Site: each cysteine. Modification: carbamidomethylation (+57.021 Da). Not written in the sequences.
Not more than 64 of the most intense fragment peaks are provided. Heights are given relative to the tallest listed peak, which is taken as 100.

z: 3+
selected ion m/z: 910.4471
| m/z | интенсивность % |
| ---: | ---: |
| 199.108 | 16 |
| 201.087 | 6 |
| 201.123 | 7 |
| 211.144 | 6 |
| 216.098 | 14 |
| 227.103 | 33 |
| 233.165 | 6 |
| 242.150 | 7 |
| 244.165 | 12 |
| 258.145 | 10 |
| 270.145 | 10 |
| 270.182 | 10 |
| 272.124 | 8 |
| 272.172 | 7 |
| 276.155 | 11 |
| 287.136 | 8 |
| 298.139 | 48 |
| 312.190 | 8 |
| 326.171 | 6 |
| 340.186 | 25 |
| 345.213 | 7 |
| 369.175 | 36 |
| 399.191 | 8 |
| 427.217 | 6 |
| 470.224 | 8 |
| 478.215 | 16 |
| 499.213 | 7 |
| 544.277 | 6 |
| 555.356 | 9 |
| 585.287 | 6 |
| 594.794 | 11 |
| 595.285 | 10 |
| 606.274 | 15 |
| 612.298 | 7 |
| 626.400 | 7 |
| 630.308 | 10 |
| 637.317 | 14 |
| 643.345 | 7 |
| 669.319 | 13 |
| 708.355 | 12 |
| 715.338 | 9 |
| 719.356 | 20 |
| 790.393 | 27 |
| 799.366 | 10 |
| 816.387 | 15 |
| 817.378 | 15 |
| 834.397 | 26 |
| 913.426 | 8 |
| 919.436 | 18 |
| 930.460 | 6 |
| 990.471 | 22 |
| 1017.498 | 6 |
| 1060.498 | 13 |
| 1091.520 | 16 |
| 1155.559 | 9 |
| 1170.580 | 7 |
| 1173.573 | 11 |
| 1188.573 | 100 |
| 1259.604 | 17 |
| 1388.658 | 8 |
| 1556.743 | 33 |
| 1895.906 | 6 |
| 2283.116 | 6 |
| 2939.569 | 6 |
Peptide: TNATELGFPELPAEAPTAEALQSDEK
Match probability: 0.99
Theoretical neutral mass: 2728.3079 Da | Matched intensity: 78% | Bond coverage: 17 of 25 | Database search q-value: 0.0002 | Source protein: Multifunctional methyltransferase subunit trm112 (BJF96_g1425, A0A2J8CES9) | Protein positions: 58-83 | Protein's organism: Verticillium dahliae | Measured neutral mass: 2728.319 Da | Order not fixed by the main ion series: T1-N2, T4-L6, G7-F8, P9-E10, P12-A13, S23-D24, E25-K26
Peaks accounted for: 1188.57 (y11) | 298.14 (int PAE) | 369.18 (int PAEA) | 227.10 (int PE) | 1556.74 (y15) | 790.39 (y7) | 834.40 (b8) | 340.19 (int PEL) | 990.47 (y9) | 719.36 (y6) | 919.44 (y8) | 1259.60 (y12) | 199.11 (int PT) | 1091.52 (y10) | 478.22 (y4) | 606.27 (y5) | 817.38 (b8-NH3) | 816.39 (b8-H2O) | 216.10 (b2) | 637.32 (int PELPAE) | 669.32 (b7-H2O) | 1060.50 (b10) | 594.79 (y11^2+) | 1173.57 (b11) | 276.16 (y2) | 258.15 (y2-H2O) | 270.15 (int APT) | 630.31 (b6) | 1155.56 (b11-H2O) | 287.14 (b3) | 1388.66 (y13) | 470.22 (int PTAEA) | 272.12 (int AEA) | 499.21 (b5-H2O) | 242.15 (int LQ) | 612.30 (b6-H2O) | 201.09 (int AE) | 1895.91 (y18) | 211.14 (int LP)

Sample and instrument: organism=Verticillium dahliae JR2. The study examines how the transcription factor Vta3 of the tomato wilt fungus Verticillium dahliae controls virulence genes and the regulator Mtf1. For proteomics, GFP-Trap pull-downs from the wild type, a free-GFP strain and a Vta3-GFP strain tested whether Mtf1 co-purifies with Vta3. The sample: strain: JR2; material: mycelium; medium: potato dextrose medium; time: 5 days growth; extract: GFP-Trap pull-down eluate. Peptides were generated by digestion with trypsin. Acquired on Q Exactive HF. These are deconvoluted peaks, so an ion of higher charge, the precursor included, can appear at its 1+ m/z.